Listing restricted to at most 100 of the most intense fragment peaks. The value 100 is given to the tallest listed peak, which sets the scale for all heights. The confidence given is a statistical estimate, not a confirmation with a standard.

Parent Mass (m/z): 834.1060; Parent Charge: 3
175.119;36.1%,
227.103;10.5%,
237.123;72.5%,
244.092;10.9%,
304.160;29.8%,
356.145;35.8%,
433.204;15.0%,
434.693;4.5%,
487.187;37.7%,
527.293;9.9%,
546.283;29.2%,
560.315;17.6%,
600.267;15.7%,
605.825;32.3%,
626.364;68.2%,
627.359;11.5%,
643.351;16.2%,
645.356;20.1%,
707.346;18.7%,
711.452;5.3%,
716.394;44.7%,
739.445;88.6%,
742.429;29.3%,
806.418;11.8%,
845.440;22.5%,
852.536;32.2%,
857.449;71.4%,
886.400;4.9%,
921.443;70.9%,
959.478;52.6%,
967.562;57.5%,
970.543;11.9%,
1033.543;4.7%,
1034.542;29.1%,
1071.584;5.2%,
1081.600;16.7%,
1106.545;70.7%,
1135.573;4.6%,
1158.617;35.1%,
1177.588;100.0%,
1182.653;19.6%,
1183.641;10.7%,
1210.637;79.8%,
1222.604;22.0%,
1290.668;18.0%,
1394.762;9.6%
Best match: RQELVLLDNEIAFNEAVIEER, probability 99%
Calculated mass: 2499.2969 Da
Explained intensity: 61%
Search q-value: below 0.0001
Residues the ladder does not order: R1-L4
Fragment matches: y1 (175.119), int NE (244.092), y2 (304.160), y3 (433.204), b4 (527.293), y4 (546.283), b10^2 (605.825), b5 (626.364), y5 (645.356), a6 (711.452), y6 (716.394), b6 (739.445), y7 (845.440), b7 (852.536), y8 (959.478), b8 (967.562), b9 (1081.600), y9 (1106.545), y10 (1177.588), a10 (1182.653), b10 (1210.637), y11 (1290.668), b12 (1394.762)

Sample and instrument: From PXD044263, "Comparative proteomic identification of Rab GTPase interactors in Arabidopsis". This sample is of Arabidopsis thaliana origin. Conditions of this sample: strain: Col-0; material: roots; treatment: naphthyl acetic acid; dose: 5 µM; time: 3 days after treatment (17 days growth); medium: 0.3x Murashige and Skoog, 1% sucrose, liquid; extract: anti-GFP co-immunoprecipitation of crosslinked microsomes. Peptides were produced with trypsin as the protease. Instrument: Q Exactive.